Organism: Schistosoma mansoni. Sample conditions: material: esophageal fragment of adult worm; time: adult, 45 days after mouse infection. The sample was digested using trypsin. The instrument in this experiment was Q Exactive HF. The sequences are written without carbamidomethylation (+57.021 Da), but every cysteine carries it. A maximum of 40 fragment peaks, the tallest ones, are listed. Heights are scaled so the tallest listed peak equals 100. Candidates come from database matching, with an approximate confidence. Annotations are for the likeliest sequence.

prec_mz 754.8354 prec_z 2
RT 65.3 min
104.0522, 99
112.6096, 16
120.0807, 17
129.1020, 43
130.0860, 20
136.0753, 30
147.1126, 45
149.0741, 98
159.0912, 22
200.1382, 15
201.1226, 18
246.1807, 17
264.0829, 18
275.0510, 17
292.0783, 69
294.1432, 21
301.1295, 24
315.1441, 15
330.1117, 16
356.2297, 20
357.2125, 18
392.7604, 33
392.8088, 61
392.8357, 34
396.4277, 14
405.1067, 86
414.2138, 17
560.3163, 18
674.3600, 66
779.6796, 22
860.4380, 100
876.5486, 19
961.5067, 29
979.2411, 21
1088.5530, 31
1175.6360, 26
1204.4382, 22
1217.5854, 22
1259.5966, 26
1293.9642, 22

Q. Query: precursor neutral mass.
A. Computed: 1507.656 Da. Method: (m/z − 1.00728) × 2.

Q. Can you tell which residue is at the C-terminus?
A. That is lysine (K).

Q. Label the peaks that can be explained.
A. {"y1": 147.1126, "y2": 246.1807, "y4": 560.3163, "y5": 674.3600, "y6": 860.4380, "y8": 1088.5530, "y9": 1217.5854, "b2": 292.0783, "y1-H2O": 129.1020, "y1-NH3": 130.0860, "y3-H2O": 356.2297, "y3-NH3": 357.2125, "a2": 264.0829, "int WN": 301.1295, "int WQ": 315.1441, "int CED": 405.1067, "int LWN": 414.2138, "immonium M": 104.0522, "immonium W": 159.0912}

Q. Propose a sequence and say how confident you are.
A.
  MCEDLWNWQVK: firm

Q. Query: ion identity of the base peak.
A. m/z 860.4380 corresponds to y6, i.e. the last 6 residues (WNWQVK), charge 1+.

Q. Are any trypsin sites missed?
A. No site was missed.

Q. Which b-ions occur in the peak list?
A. b2.